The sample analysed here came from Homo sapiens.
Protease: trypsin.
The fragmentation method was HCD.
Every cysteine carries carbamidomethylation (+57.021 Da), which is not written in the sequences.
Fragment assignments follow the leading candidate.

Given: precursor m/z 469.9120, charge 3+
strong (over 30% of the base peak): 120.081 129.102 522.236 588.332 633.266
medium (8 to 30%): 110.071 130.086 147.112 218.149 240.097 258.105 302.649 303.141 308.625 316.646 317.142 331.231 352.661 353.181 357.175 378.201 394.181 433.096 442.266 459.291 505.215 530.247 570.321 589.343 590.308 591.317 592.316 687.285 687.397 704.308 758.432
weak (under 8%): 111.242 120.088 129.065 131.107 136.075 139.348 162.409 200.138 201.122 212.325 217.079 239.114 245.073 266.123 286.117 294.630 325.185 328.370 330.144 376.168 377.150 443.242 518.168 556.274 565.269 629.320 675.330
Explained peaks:
m/z 147.112: y1 +K
m/z 218.149: y2 +A
m/z 331.231: y3 +I
m/z 459.291: y4 +Q
m/z 588.332: y5 +E
m/z 687.397: y6 +V
m/z 758.432: y7 +A
m/z 394.181: b3 +QQH
m/z 522.236: b4 +Q
m/z 129.102: y1-18
m/z 130.086: y1-17
m/z 200.138: y2-18
m/z 201.122: y2-17
m/z 442.266: y4-17
m/z 570.321: y5-18
m/z 239.114: b2-18
m/z 240.097: b2-17
m/z 376.168: b3-18
m/z 377.150: b3-17
m/z 505.215: b4-17
m/z 633.266: b5-17
m/z 316.646: b5-18^2
m/z 317.142: b5-17^2
m/z 704.308: b6-17
m/z 352.661: b6-17^2
m/z 530.247: b9-18^2
m/z 258.105: int EQ
m/z 266.123: int QH
m/z 357.175: int VEQ
m/z 110.071: imm. H
Potential peptides: {"QQHQQAVEQIAK": 0.99}
Theoretical neutral mass: 1406.7266 Da; Share of listed intensity explained: 68%; Cleavages seen: 9 of 11; Protein's organism: Homo sapiens; Order not fixed by the main ion series: Q1-H3